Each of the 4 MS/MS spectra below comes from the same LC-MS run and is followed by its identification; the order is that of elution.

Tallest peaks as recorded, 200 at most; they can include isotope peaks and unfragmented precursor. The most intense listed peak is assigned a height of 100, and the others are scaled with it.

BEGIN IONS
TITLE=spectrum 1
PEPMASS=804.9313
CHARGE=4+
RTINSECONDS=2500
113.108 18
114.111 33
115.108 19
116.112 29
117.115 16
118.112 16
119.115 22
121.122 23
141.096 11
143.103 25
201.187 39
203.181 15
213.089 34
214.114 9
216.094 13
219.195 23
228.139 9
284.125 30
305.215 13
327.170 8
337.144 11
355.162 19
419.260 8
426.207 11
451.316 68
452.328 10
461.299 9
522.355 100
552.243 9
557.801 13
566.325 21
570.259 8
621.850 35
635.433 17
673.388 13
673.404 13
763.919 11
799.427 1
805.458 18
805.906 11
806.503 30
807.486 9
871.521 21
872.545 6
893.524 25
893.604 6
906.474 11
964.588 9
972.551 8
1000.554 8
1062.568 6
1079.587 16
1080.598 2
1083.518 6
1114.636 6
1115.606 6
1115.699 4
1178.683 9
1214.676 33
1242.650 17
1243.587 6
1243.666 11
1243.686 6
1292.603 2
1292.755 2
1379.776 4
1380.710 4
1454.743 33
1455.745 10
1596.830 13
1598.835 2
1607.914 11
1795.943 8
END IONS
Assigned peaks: 451.316: y1 | 522.355: y2 | 635.433: y3 | 893.524: y6 | 964.588: y7 | 1079.587: y8 | 1178.683: y9 | 673.388: b3 | 871.521: b5 | 1000.554: b6 | 1114.636: b7 | 557.801: b7^2+ | 1242.650: b8 | 621.850: b8^2+ | 1454.743: b10 | 1596.830: b12 | 906.474: b14^2+ | 1062.568: y8-17 | 1214.676: a8 | 216.094: int SQ | 113.108: tag reporter | 114.111: tag reporter | 115.108: tag reporter | 116.112: tag reporter | 117.115: tag reporter | 118.112: tag reporter | 119.115: tag reporter | 121.122: tag reporter | 1080.598: y8 isotope | 1455.745: b10 isotope
Possible identities:
* (+304.21)-RPDVVENQPDAASQLNVDASGNLAK(+304.21), probability 0.99

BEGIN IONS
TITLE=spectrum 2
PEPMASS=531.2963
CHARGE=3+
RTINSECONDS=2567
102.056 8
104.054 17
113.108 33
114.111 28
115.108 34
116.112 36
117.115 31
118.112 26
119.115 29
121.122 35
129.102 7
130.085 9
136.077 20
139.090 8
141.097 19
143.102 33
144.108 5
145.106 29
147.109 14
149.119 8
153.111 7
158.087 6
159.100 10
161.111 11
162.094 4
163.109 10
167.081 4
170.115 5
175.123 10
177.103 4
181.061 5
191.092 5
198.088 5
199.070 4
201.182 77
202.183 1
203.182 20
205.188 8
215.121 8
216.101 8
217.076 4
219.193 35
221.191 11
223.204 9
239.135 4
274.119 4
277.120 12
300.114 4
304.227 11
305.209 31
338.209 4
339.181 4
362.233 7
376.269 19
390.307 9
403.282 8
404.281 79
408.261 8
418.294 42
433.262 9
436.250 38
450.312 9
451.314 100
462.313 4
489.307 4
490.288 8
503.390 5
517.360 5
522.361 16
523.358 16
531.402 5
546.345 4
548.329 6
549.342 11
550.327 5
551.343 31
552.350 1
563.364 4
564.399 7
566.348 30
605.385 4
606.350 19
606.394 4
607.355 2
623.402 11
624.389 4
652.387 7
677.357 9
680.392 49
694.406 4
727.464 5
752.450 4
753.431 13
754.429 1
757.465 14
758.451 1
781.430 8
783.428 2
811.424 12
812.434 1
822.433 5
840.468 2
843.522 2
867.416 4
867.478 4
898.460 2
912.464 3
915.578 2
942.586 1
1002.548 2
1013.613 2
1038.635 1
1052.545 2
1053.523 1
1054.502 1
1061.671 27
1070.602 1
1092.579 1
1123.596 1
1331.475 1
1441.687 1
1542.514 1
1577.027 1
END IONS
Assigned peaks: 451.314: y1 | 566.348: y2 | 694.406: y3 | 781.430: y4 | 912.464: y5 | 404.281: b1 | 551.343: b2 | 680.392: b3 | 811.424: b4 | 898.460: b5 | 548.329: y2-18 | 652.387: a3 | 783.428: a4 | 104.054: imm M | 305.209: tag ion | 113.108: tag reporter | 114.111: tag reporter | 115.108: tag reporter | 116.112: tag reporter | 117.115: tag reporter | 118.112: tag reporter | 119.115: tag reporter | 121.122: tag reporter | 552.350: b2 isotope | 812.434: b4 isotope
Possible identities:
* (+304.21)-VFEMSQDK(+304.21), probability 0.90

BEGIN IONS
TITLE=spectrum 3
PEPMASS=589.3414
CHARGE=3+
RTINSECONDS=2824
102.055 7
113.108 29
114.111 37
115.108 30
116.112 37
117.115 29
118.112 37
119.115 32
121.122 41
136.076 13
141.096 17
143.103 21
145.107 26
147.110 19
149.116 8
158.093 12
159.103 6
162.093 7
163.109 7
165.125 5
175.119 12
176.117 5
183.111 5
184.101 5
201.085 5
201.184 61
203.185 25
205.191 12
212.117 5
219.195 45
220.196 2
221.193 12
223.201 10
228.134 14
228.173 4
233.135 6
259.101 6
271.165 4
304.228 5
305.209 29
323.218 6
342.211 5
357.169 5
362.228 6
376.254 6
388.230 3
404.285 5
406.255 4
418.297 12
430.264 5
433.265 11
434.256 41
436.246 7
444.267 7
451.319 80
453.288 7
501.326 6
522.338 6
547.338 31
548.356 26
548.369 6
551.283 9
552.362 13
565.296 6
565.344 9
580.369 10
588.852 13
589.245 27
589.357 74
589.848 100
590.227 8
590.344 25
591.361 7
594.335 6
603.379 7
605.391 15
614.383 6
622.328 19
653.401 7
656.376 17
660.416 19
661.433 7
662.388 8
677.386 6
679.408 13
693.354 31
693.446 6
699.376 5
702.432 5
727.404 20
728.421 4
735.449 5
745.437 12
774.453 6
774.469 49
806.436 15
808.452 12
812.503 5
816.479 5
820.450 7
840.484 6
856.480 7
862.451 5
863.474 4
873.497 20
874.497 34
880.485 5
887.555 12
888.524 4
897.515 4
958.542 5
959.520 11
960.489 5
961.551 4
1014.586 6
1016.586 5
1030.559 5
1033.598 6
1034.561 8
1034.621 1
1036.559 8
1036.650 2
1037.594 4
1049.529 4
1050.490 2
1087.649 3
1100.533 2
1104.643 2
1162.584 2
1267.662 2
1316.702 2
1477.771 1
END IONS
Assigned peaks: 451.319: y1 | 679.408: y3 | 808.452: y4 | 434.256: b1 | 547.338: b2 | 660.416: b3 | 774.469: b4 | 887.555: b5 | 1087.649: b7 | 662.388: y3-17 | 862.451: y5-17 | 406.255: a1 | 102.055: imm E | 113.108: tag reporter | 114.111: tag reporter | 115.108: tag reporter | 116.112: tag reporter | 117.115: tag reporter | 118.112: tag reporter | 119.115: tag reporter | 121.122: tag reporter
Possible identities:
* (+304.21)-ELLNLAENNK(+304.21), probability 0.90

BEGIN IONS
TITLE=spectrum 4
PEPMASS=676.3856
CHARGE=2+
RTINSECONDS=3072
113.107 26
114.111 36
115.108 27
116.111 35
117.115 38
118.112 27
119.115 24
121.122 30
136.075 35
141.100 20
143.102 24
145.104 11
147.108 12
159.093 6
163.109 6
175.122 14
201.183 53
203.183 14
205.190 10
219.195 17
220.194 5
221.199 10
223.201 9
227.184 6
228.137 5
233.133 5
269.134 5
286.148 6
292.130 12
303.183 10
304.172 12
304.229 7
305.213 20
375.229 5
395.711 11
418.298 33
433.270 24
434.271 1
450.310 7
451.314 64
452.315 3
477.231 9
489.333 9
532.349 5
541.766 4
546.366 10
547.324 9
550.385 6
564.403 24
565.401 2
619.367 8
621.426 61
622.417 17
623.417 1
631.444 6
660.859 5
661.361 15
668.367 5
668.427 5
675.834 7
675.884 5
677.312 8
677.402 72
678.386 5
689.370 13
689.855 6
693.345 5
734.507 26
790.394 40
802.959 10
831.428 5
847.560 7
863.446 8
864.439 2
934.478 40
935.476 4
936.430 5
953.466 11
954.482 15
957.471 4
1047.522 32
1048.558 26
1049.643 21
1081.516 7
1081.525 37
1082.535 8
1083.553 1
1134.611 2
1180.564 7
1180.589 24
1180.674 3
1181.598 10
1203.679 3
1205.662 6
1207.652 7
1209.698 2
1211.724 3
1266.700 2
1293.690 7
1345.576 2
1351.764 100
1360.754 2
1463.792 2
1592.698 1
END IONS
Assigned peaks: 175.122: y1 | 303.183: y2 | 693.345: y5 | 863.446: y7 | 934.478: y8 | 418.298: b1 | 489.333: b2 | 546.366: b3 | 286.148: y2-17 | 113.107: tag reporter | 114.111: tag reporter | 115.108: tag reporter | 116.111: tag reporter | 117.115: tag reporter | 118.112: tag reporter | 119.115: tag reporter | 121.122: tag reporter | 935.476: y8 isotope
Possible identities:
* (+304.21)-LAGLFNEQR, probability 0.90

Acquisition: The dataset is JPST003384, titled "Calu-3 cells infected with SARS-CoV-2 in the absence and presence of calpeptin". The analysed material came from Homo sapiens. For digestion, trypsin was used. Instrument = TripleTOF 5600.